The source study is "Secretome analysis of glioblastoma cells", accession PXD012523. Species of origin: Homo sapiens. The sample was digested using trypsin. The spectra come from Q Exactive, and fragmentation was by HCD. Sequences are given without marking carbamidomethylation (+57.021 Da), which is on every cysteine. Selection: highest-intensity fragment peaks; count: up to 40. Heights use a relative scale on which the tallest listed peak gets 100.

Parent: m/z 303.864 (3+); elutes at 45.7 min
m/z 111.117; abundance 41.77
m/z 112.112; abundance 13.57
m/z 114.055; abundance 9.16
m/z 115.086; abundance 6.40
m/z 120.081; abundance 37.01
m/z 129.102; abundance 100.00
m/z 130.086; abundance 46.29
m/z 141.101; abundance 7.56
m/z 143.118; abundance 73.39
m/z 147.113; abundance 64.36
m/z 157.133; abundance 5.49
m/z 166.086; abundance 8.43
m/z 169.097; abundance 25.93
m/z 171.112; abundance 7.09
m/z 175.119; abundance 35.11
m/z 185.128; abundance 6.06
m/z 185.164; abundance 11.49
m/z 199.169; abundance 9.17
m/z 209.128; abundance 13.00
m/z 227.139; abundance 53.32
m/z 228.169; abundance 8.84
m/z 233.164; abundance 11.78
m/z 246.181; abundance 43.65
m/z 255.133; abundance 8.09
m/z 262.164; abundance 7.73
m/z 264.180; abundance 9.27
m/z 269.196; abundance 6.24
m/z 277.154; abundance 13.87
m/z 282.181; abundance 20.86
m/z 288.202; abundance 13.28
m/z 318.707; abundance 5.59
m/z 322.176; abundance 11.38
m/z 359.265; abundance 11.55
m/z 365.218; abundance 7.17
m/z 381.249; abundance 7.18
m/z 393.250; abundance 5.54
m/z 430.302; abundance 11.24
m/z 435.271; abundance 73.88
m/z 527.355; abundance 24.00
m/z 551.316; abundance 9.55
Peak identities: y1 +K at 147.113 | y2 +V at 246.181 | y3 +I at 359.265 | y4 +A at 430.302 | y5 +P at 527.355 | y5++ at 264.180 | b2 +[Delta:H(2)C(2)]-DL at 255.133 | b5 +KPA at 551.316 | y1-H2O at 129.102 | y1-NH3 at 130.086 | y2-H2O at 228.169 | b3-H2O at 365.218 | a1 at 114.055 | a2 at 227.139 | PAI internal at 282.181 | PAIV internal at 381.249
Leading candidate: [Delta:H(2)C(2)]-DLKPAIVK - likely, 80%; or none of these - long shot, 20%
Neutral mass: 908.570 Da